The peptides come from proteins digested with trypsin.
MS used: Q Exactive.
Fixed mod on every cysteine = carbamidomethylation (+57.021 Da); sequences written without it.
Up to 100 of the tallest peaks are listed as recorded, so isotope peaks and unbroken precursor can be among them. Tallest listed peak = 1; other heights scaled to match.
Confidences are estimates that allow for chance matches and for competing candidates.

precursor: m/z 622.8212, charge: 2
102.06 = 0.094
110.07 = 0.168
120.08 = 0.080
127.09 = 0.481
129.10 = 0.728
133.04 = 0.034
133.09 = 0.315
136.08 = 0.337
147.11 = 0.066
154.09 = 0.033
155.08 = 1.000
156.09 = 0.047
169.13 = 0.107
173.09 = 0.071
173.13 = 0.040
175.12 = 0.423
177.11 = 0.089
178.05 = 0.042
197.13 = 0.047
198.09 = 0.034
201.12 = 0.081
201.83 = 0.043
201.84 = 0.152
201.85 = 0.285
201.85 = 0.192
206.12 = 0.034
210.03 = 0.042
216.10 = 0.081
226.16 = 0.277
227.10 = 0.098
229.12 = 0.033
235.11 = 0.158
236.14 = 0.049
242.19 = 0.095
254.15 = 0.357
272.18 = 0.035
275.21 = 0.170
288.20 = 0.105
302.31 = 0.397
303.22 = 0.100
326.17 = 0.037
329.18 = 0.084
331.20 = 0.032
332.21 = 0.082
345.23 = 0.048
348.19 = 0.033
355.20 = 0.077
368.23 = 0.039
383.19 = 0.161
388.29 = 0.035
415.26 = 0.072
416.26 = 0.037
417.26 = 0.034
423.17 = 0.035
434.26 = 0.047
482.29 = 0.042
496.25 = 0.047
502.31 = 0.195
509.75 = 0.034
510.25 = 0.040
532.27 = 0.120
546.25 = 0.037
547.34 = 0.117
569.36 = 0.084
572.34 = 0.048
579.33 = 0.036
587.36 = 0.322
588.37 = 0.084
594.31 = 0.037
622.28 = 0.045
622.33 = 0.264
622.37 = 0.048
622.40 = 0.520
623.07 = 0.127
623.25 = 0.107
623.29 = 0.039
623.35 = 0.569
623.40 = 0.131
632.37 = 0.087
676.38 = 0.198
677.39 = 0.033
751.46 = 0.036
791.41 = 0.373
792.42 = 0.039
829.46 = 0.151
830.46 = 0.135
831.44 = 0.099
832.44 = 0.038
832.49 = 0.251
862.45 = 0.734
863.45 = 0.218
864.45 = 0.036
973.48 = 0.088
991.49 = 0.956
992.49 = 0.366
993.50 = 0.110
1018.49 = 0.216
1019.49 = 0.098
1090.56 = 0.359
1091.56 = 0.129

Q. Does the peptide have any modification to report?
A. No reportable modification.

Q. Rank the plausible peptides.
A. GPVEADELMKR (very strong)

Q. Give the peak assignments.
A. 175.12 -> y(1); 303.22 -> y(2); 434.26 -> y(3); 547.34 -> y(4); 676.38 -> y(5); 791.41 -> y(6); 862.45 -> y(7); 991.49 -> y(8); 496.25 -> y(8) 2+; 1090.56 -> y(9); 594.31 -> y(10) 2+; 155.08 -> b(2); 254.15 -> b(3); 383.19 -> b(4); 973.48 -> y(8)-H2O; 236.14 -> b(3)-H2O; 127.09 -> a(2); 226.16 -> a(3); 355.20 -> a(4); 169.13 -> PV-CO internal; 197.13 -> PV internal; 201.12 -> VE-CO internal; 229.12 -> VE internal; 326.17 -> PVE internal; 102.06 -> immonium E; 156.09 -> b(2) iso1; 677.39 -> y(5) iso1; 792.42 -> y(6) iso1; 863.45 -> y(7) iso1; 864.45 -> y(7) iso2; 992.49 -> y(8) iso1; 993.50 -> y(8) iso2; 1091.56 -> y(9) iso1